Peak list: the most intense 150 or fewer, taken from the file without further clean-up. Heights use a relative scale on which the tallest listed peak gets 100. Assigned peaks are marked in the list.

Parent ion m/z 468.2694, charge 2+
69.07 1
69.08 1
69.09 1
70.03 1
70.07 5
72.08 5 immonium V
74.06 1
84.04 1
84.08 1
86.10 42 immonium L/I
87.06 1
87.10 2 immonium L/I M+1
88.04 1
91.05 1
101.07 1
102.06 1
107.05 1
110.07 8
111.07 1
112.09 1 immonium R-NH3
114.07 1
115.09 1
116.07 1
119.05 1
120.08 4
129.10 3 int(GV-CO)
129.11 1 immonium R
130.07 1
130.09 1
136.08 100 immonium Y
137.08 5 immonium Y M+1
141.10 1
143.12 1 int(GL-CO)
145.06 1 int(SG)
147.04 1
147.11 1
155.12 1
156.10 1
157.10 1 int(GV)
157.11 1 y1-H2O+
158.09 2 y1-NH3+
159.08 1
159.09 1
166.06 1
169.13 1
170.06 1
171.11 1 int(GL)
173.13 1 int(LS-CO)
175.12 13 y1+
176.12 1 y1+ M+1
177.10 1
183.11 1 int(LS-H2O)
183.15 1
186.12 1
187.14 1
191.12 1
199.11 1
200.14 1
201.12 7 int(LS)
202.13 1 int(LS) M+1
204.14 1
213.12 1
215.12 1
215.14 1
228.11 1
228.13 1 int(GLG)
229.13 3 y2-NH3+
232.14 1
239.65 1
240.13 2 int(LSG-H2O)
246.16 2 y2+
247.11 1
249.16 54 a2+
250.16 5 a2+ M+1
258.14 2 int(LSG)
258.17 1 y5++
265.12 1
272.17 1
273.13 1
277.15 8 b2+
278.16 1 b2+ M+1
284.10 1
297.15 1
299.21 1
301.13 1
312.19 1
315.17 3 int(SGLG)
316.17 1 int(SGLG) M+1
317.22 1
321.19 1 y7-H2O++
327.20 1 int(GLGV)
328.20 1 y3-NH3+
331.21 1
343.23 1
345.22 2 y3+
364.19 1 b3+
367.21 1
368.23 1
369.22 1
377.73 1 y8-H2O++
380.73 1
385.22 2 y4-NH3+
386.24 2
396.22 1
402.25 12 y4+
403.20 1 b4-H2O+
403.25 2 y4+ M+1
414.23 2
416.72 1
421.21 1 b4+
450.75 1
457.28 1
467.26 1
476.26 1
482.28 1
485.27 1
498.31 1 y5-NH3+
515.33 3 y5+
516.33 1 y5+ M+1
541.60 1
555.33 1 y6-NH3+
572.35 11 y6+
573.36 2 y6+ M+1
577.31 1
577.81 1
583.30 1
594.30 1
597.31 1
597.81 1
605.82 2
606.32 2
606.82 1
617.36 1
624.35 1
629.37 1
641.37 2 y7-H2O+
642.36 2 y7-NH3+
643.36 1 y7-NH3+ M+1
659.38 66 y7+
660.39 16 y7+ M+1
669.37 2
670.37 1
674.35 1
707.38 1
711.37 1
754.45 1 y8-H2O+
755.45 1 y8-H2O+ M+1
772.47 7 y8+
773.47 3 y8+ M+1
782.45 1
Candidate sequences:
1. YLSGLGVAR [near certain]
PTMs: none | Molecular formula: C42H70N12O12 | Theoretical neutral mass: 934.5236 Da | Precursor error: +0.7 ppm | Explained intensity: 85% | Bond coverage: 8 of 8 | Protein: Band 7 domain-containing protein (PTTT1_LOCUS55582, A0A8J9XDT1) | Location: 204-212 | Species: Phaeodactylum tricornutum | Precursor neutral mass: 934.524 Da

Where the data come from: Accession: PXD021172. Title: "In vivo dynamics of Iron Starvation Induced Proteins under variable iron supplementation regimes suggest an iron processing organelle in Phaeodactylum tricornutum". Origin (species): Phaeodactylum tricornutum. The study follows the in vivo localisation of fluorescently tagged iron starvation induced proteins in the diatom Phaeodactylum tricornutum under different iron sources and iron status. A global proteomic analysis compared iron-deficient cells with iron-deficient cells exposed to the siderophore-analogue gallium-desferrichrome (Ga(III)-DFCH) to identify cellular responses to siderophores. The digesting enzyme was trypsin. The peptides were measured on Q Exactive Plus.